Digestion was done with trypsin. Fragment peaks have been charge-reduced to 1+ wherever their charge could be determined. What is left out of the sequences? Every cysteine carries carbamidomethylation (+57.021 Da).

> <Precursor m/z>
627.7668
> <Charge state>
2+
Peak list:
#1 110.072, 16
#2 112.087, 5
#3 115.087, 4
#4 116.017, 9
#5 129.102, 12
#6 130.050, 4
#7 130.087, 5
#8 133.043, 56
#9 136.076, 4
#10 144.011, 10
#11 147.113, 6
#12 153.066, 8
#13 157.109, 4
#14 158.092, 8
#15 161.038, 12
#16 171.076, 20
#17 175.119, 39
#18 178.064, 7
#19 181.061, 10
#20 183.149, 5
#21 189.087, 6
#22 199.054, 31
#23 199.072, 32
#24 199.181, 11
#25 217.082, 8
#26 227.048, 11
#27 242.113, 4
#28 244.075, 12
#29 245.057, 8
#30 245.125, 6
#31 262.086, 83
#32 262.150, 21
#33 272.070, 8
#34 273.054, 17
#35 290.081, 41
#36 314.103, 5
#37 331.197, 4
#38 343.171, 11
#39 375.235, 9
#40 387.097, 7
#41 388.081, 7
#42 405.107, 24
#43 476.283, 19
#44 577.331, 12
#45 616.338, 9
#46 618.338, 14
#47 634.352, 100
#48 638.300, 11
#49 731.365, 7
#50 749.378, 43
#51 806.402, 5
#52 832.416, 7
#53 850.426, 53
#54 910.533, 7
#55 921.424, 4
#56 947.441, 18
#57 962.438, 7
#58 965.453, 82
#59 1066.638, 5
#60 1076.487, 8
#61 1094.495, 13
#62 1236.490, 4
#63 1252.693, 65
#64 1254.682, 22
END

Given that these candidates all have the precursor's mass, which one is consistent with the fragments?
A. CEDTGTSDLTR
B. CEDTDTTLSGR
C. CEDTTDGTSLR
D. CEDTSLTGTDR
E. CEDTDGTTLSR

E = CEDTDGTTLSR.

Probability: 99%
Identified fragments: R-NH3 immonium 112.087 | a1 133.043 | y1-H2O 157.109 | y1-NH3 158.092 | y1 175.119 | DT-CO internal 189.087 | DT-H2O internal 199.072 | DT internal 217.082 | y2-NH3 245.125 | a2 262.086 | y2 262.150 | b2-H2O 272.070 | b2 290.081 | y3 375.235 | b3-H2O 387.097 | b3 405.107 | y4 476.283 | y5 577.331 | y6-H2O 616.338 | y6 634.352 | y7-H2O 731.365 | y7 749.378 | y8-H2O 832.416 | y8 850.426 | y9-H2O 947.441 | y9 965.453 | y10-H2O 1076.487 | y10 1094.495